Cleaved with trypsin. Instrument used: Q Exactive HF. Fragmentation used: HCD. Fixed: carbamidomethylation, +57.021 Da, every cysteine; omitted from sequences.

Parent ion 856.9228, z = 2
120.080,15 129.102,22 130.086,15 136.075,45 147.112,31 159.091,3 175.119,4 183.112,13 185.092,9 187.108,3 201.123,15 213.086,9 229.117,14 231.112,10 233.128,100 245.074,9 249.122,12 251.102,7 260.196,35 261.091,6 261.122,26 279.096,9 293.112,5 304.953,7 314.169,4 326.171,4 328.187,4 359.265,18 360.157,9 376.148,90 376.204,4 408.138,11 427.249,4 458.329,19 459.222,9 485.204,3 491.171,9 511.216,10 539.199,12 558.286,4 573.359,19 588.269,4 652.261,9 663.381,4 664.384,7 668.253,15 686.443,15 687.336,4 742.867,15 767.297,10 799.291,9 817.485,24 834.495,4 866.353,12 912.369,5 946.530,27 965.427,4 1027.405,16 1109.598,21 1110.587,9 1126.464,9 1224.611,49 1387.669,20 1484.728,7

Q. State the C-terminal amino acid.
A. K, lysine.

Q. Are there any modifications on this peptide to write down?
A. No, nothing to report.

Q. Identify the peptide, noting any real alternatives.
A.
1. LDPYDYEMIDVVLK (prob. 0.99)

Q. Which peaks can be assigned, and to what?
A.
y1-H2O+: 129.102
y1-NH3+: 130.086
immonium Y: 136.075
y1+: 147.112
int. DP-CO: 185.092
a2+: 201.123
int. DP: 213.086
b2+: 229.117
int. PY-CO: 233.128
int. YD-CO: 251.102
y2+: 260.196
int. EM: 261.091
int. PY: 261.122
int. YD: 279.096
int. YE: 293.112
int. DVV: 314.169
b3+: 326.171
int. IDV: 328.187
y3+: 359.265
int. MID: 360.157
int. DPY: 376.148
int. DYE: 408.138
y4+: 458.329
int. MIDV: 459.222
y5+: 573.359
int. PYDYE: 668.253
y6+: 686.443
y12++: 742.867
int. PYDYEM: 799.291
y7+: 817.485
y8+: 946.530
b8+: 1027.405
y9+: 1109.598
y10+: 1224.611
y11+: 1387.669
y12+: 1484.728

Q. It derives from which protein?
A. Kinetochore-associated protein 1 (Kntc1, Q8C3Y4), residues 1521 to 1534.